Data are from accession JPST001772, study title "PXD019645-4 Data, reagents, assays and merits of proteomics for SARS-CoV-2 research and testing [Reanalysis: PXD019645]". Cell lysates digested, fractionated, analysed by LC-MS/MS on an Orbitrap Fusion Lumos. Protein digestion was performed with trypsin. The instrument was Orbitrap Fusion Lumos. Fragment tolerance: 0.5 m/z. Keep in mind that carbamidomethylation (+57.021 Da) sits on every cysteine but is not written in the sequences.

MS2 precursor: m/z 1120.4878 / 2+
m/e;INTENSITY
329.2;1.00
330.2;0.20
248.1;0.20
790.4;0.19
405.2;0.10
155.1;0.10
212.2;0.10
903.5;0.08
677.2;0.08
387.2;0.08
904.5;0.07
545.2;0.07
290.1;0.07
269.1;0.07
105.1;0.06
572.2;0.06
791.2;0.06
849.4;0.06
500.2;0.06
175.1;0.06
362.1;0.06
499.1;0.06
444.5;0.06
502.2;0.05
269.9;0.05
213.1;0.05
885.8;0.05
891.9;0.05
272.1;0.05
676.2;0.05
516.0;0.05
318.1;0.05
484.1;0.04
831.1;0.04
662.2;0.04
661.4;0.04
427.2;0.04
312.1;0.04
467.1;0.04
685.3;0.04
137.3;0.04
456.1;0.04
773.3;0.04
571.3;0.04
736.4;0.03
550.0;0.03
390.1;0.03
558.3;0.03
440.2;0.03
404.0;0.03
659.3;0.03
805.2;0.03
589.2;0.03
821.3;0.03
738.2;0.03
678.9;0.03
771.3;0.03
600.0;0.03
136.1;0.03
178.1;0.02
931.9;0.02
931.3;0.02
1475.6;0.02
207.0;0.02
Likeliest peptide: SCNPGYSNSELQINMTDGPR
Posterior probability: 99%
Calculated mass: 2238.9634 Da
Share of listed intensity explained: 47%
Cleavages seen: 9 of 19
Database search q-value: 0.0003
Residues whose order the peaks leave open: S1-C2, P4-Q12, T16-D17
What each peak is: imm. Y = 136.1 | y1 = 175.1 | b2 = 248.1 | y2 = 272.1 | y3-17 = 312.1 | y3 = 329.2 | b3 = 362.1 | y4-17 = 427.2 | b5-17 = 499.1 | y5 = 545.2 | y6-17 = 659.3 | b6-17 = 662.2 | y6 = 676.2 | y7-17 = 773.3 | y7 = 790.4 | y7 isotope = 791.2 | y8 = 903.5